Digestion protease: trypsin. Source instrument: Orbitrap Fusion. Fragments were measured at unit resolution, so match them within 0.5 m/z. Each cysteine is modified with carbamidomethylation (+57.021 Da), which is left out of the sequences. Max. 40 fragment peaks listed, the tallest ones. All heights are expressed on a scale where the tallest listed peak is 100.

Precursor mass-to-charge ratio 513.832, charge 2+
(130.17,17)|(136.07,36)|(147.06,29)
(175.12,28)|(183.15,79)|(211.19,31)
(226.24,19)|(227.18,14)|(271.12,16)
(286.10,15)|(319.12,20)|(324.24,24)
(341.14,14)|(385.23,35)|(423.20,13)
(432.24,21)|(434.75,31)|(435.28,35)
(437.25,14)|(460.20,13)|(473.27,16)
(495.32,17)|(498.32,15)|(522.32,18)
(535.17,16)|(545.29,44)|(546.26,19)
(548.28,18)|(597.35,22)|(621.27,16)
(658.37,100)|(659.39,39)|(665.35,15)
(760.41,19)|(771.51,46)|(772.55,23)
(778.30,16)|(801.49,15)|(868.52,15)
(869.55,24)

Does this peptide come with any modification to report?
Modifications to report: none.

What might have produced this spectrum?
GTPIILLTAK [confident, 99%]

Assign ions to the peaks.
658.37 -> y6 | 771.51 -> y7 | 545.29 -> y5 | 659.39 -> y6 M+1 | 435.28 -> y8 2+ | 147.06 -> y1 | 772.55 -> y7 M+1 | 432.24 -> y4 | 319.12 -> y3 | 546.26 -> y5 M+1 | 868.52 -> y8 | 341.14 -> a4

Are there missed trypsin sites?
It has none.

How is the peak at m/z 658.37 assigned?
Peak at m/z 658.37, assigned y6: the last 6 residues (ILLTAK), charge 1+.